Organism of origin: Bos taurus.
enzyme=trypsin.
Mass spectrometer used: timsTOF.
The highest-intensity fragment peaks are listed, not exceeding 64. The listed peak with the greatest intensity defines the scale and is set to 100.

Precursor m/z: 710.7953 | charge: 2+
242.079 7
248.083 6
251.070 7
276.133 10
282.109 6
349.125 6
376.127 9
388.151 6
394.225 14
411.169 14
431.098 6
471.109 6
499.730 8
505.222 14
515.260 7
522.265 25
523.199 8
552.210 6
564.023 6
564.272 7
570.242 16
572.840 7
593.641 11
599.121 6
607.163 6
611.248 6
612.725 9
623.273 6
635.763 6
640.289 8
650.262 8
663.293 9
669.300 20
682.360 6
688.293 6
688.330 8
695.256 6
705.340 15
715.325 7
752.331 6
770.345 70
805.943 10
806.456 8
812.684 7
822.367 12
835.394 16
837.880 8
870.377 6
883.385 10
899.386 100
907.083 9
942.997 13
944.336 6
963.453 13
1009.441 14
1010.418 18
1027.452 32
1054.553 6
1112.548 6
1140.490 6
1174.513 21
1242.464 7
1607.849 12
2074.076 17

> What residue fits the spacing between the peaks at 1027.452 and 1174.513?
Delta = 147.061; match: phenylalanine (F) (residue mass 147.068).

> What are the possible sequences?
DMFQETM[Oxidation]EAFR 99%

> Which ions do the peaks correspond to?
internal FQ (276.133), b3-H2O (376.127), y8-H2O++ (505.222), y4 (522.265), y5 (669.300), y6-H2O (752.331), y6 (770.345), y7-CH4SO (835.394), y7 (899.386), y8-CH4SO (963.453), y8-H2O (1009.441), y8-NH3 (1010.418), y8 (1027.452), y9 (1174.513)

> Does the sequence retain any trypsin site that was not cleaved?
No missed cleavages.

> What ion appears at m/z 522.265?
Ion y4 is the peak at m/z 522.265: the last 4 residues (EAFR), charge 1+.